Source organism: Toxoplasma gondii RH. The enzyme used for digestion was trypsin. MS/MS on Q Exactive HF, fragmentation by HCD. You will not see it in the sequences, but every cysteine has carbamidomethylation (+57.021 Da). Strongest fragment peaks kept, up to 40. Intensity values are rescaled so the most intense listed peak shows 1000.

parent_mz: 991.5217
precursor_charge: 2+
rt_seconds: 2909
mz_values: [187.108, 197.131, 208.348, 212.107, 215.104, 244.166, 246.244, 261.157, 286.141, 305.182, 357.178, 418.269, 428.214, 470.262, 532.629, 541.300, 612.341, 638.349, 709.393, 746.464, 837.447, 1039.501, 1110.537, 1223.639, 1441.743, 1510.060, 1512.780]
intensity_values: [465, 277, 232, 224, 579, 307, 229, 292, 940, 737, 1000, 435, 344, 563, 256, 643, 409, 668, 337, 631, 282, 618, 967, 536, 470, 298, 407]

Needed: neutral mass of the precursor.
Neutral mass = 2 × (m/z − 1.00728) = 1981.029 Da.

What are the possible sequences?
DVAALAAFLASDQAGYITGK (confidence 90%)

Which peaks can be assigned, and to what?
357.178 is b4, 1110.537 is y11, 286.141 is b3, 305.182 is y3, 638.349 is y6, 541.300 is b6, 1039.501 is y10, 215.104 is b2, 470.262 is b5, 1223.639 is y12, 1441.743 is y14, 187.108 is a2, 418.269 is y4, 612.341 is b7, 1512.780 is y15, 709.393 is y7, 837.447 is y8